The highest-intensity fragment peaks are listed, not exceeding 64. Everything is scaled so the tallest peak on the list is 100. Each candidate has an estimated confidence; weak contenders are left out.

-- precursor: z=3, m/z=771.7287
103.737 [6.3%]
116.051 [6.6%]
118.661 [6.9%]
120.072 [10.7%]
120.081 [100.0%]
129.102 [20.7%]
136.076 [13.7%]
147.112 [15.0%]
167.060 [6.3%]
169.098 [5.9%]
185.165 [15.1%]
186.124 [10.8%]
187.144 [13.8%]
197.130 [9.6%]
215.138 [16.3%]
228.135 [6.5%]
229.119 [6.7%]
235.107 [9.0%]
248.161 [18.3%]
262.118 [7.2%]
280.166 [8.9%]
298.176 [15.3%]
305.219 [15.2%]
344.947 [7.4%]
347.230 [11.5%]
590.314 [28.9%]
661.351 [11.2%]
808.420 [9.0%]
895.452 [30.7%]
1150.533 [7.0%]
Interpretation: ITTINAAAGTGSFNVSFAAGDVTK (probable, 90%)
PTMs: none | Chemical formula: C101H161N27O35 | Backbone bonds with an ion: 8 of 23 | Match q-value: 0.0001 | Observed mass: 2312.164 Da | Order taken from the database: I1-T2, T3-V15, A19-D21
Explained peaks:
103.737 [6.3%] (unassigned)
116.051 [6.6%] (unassigned)
118.661 [6.9%] (unassigned)
120.072 [10.7%] (unassigned)
120.081 [100.0%] (imm F)
129.102 [20.7%] (y1-H2O)
136.076 [13.7%] (unassigned)
147.112 [15.0%] (y1)
167.060 [6.3%] (unassigned)
169.098 [5.9%] (unassigned)
185.165 [15.1%] (unassigned)
186.124 [10.8%] (unassigned)
187.144 [13.8%] (a2)
197.130 [9.6%] (b2-H2O)
215.138 [16.3%] (b2)
228.135 [6.5%] (internal IN)
229.119 [6.7%] (unassigned)
235.107 [9.0%] (internal SF)
248.161 [18.3%] (y2)
262.118 [7.2%] (internal FN)
280.166 [8.9%] (unassigned)
298.176 [15.3%] (b3-H2O)
305.219 [15.2%] (unassigned)
344.947 [7.4%] (unassigned)
347.230 [11.5%] (y3)
590.314 [28.9%] (y6)
661.351 [11.2%] (y7)
808.420 [9.0%] (y8)
895.452 [30.7%] (y9)
1150.533 [7.0%] (unassigned)

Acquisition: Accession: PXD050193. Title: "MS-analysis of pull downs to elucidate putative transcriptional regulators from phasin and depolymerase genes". Sample from Cupriavidus necator H16. The sample: strain: Re2058/pCB113 (derived from H16); material: promoter pull-down eluate from crude protein extract; medium: mineral salts medium with canola oil and urea; treatment: promoter DNA pull-down. The peptides result from digestion with trypsin. Acquisition was done on Q Exactive HF. Fragments with a clear isotope pattern were recalculated as singly charged ions.